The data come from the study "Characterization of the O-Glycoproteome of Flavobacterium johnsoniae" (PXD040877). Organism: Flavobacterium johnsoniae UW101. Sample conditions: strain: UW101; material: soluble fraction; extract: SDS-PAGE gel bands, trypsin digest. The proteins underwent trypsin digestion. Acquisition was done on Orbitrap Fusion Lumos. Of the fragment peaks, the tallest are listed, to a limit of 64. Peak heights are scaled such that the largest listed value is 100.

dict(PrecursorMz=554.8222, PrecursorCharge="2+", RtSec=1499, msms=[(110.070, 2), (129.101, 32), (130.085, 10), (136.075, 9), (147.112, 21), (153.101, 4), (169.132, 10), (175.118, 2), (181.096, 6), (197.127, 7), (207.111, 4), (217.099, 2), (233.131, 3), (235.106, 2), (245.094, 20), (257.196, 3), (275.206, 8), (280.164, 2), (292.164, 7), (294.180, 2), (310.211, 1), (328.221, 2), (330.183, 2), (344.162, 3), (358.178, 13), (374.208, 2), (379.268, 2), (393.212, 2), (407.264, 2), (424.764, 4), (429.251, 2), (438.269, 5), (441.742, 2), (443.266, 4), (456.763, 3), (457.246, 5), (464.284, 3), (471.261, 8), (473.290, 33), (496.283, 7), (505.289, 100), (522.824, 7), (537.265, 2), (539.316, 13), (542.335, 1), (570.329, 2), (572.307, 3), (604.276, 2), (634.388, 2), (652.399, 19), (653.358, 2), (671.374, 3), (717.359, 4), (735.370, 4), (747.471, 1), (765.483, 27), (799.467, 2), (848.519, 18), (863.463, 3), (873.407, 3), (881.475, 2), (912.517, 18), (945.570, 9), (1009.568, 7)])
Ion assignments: y1 147.112 | y2 275.206 | y3 438.269 | y4 539.316 | y5 652.399 | y6 765.483 | y7 912.517 | y7²⁺ 456.763 | y8 1009.568 | y8²⁺ 505.289 | b2 197.127 | b3 344.162 | b4 457.246 | b5 570.329 | b6 671.374 | y1-H2O 129.101 | y1-NH3 130.085 | y2-H2O 257.196 | y5-H2O 634.388 | y6-H2O 747.471 | y7-CH4SO 848.519 | y7-CH4SO²⁺ 424.764 | y8-CH4SO 945.570 | y8-CH4SO²⁺ 473.290 | y8-H2O²⁺ 496.283 | b3-CH4SO 280.164 | a2 169.132 | a4 429.251 | a5 542.335 | precursor-CH4SO²⁺ 522.824 | internal-PM(ox)-CO 217.099 | internal-PM(ox) 245.094 | internal-YK 292.164 | internal-IIT-H2O 310.211 | internal-IIT 328.221 | internal-PM(ox)I 358.178 | internal-M(ox)II 374.208 | internal-TYK 393.212 | internal-PM(ox)II 471.261 | internal-PM(ox)IIT 572.307 | internal-PM(ox)IITY 735.370 | immonium Y 136.075
Sequence: VPM(ox)IITYKK, 99%
Mods: oxidation on M3
Calculated monoisotopic mass: 1107.6362 Da
Precursor error: -5.7 ppm
Bonds covered: 8 of 8
Stretches of unproven order: none